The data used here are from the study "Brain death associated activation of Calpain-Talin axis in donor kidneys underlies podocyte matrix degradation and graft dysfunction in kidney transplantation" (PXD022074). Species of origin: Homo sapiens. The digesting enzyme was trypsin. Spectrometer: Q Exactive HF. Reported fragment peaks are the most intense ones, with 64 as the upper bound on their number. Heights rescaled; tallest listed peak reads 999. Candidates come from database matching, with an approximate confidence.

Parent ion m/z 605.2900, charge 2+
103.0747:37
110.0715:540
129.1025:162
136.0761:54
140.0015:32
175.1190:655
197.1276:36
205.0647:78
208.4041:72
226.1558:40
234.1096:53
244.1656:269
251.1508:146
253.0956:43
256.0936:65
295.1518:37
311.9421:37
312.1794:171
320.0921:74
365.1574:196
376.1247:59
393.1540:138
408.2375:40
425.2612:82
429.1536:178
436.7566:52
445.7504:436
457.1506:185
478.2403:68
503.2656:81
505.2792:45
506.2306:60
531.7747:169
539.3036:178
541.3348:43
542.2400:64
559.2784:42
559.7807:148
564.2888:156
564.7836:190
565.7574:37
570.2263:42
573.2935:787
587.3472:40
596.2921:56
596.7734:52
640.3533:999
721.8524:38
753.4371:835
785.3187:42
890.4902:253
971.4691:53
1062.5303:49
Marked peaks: 175.1190 = y1 | 312.1794 = y2 | 425.2612 = y3 | 539.3036 = y4 | 640.3533 = y5 | 753.4371 = y6 | 890.4902 = y7 | 445.7504 = y7(2+) | 503.2656 = y8(2+) | 1062.5303 = y9 | 531.7747 = y9(2+) | 205.0647 = b2 | 320.0921 = b3 | 457.1506 = b4 | 570.2263 = b5 | 785.3187 = b7 | 295.1518 = y2-NH3 | 408.2375 = y3-NH3 | 256.0936 = b3-CH4SO | 393.1540 = b4-CH4SO | 971.4691 = b9-CH4SO | 429.1536 = a4 | 542.2400 = a5 | 573.2935 = prec-CH4SO(2+) | 596.2921 = prec-H2O(2+) | 596.7734 = prec-NH3(2+) | 251.1508 = internal HL | 110.0715 = imm. H
Possible sequences:
1. M(+15.99)GDHLTNLHR	90%
Modifications: oxidation on M1
Calculated monoisotopic mass: 1208.5720 Da
Mass error: -5.4 ppm
Intensity explained: 76%
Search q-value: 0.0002
Protein match: Ferritin light chain (FTL, P02792)
Residues: 145-154
Organism: Homo sapiens
Measured neutral mass: 1208.565 Da
Order not fixed by the main ion series: none